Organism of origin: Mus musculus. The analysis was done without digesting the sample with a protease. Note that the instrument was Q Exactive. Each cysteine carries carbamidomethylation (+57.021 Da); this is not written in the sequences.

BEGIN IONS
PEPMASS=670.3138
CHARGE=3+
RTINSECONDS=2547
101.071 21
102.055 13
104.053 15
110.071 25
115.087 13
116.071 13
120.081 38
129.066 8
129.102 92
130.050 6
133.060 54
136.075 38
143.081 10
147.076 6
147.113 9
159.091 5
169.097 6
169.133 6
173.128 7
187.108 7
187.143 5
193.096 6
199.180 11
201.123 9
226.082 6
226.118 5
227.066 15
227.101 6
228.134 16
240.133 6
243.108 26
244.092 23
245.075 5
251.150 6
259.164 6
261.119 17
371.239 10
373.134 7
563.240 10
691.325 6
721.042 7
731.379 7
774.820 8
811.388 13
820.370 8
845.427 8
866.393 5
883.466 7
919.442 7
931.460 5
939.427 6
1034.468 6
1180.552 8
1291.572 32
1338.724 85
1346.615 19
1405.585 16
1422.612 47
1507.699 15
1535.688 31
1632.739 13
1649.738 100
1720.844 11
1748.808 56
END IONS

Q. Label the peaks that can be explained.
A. 101.07 [Imm-Q]; 102.06 [Imm-E]; 104.05 [Imm-M]; 133.06 [y1]; 243.11 [y2-H2O]; 244.09 [y2-NH3]; 261.12 [y2]; 373.13 [internal-DEQ]; 563.24 [b5]; 691.33 [b6]; 820.37 [b7]; 866.39 [b15-NH3²⁺]; 919.44 [b8]; 1034.47 [b9]; 1291.57 [b11]; 1405.59 [b12-NH3]; 1422.61 [b12]; 1507.70 [a13]; 1535.69 [b13]; 1649.74 [b14]; 1748.81 [b15]

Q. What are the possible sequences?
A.
#1 GRMSMKEVDEQMLNVQN (confidence 99%)

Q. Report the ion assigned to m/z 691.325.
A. The signal at m/z 691.325 is annotated b6: the first 6 residues (GRMSMK), charge 1+.